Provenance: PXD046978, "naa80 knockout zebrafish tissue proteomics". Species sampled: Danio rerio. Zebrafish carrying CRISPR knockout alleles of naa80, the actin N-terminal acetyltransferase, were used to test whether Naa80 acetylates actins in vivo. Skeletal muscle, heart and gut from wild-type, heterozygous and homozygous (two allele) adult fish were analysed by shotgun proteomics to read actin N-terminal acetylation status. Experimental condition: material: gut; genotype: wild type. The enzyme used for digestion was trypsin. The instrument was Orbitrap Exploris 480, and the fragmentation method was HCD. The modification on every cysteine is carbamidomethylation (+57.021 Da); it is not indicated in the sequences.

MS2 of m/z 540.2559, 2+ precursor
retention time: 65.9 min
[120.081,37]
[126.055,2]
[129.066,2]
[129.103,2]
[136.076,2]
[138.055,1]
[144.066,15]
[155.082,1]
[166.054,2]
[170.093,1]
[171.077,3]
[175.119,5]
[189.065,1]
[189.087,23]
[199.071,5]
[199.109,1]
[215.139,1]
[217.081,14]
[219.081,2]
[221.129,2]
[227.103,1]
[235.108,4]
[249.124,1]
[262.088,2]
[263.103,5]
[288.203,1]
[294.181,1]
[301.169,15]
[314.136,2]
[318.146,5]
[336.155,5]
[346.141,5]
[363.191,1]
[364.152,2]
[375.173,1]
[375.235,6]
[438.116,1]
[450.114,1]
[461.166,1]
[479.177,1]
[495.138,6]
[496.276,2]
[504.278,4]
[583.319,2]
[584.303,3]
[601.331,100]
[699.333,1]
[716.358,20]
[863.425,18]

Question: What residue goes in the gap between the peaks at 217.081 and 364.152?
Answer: The gap comes to 147.071. The residue that fits is phenylalanine (F), residue mass 147.068.

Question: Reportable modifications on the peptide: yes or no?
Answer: No modifications to list.

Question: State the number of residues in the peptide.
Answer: The peptide is 9 residues long.

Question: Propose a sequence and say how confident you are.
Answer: DTFDPESIR [0.99]

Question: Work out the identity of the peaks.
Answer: y_1 +R = 175.119, y_2 +I = 288.203, y_3 +S = 375.235, y_4 +E = 504.278, y_5 +P = 601.331, y_5^2 = 301.169, y_6 +D = 716.358, y_7 +F = 863.425, b_2 +DT = 217.081, b_3 +F = 364.152, b_4 +D = 479.177, y_5-H2O = 583.319, y_5-NH3 = 584.303, y_6-NH3 = 699.333, b_2-H2O = 199.071, b_3-H2O = 346.141, b_4-H2O = 461.166, a_2 = 189.087, a_3 = 336.155, int. PE-CO = 199.109, int. TF-CO = 221.129, int. PE = 227.103, int. FD-CO = 235.108, int. TF = 249.124, int. FD = 263.103, int. PES = 314.136, immonium F = 120.081

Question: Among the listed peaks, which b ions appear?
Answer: b2, b3 and b4.

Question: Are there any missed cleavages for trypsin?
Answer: Missed sites: 0.

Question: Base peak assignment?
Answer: That peak, m/z 601.331, is y_5: the last 5 residues (PESIR), charge 1+.